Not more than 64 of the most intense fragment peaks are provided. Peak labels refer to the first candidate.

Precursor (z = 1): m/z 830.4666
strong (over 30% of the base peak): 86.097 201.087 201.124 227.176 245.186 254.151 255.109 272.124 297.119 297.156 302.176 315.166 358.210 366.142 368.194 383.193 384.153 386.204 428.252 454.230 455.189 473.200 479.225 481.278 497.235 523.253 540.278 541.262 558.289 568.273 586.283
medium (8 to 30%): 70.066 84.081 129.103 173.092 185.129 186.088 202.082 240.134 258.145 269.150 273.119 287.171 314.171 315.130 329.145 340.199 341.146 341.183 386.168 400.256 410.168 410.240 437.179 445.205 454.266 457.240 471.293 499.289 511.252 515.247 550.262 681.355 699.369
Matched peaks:
ion	m/z
y2	245.19
b2	258.15
b3	386.20
b4	515.25
b5	586.28
b6	699.37
y2-H2O	227.18
b4-H2O	497.24
b5-H2O	568.27
b6-H2O	681.36
a3	358.21
a5	558.29
int EAI	314.17
int QEA	329.15
int KQEA	457.24
immonium K-NH3	84.08
immonium L/I	86.10
Sequence: EKQEAIL
Match probability: 75%
Other contenders: AEAGGSLLL (5%); none of these (20%)
The fragments do not clearly separate these candidates.
Measured neutral mass: 829.459 Da

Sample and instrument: The specimen is from Homo sapiens. HLA-I complexes immunoprecipitated with cross-linked W6/32 antibody from 10^8 cells, C18 desalting, iRT spike-in; Easy-nLC 1200 with 450 mm C18 column, 120 min gradient, Q Exactive HF-X, DDA Top20 and DIA. Conditions of this sample: strain: HAP1; material: cultured cells; extract: HLA class I immunopeptides (W6/32 immunoprecipitation). Digestion: none; peptides measured without protease treatment. Fragment ions were generated by HCD.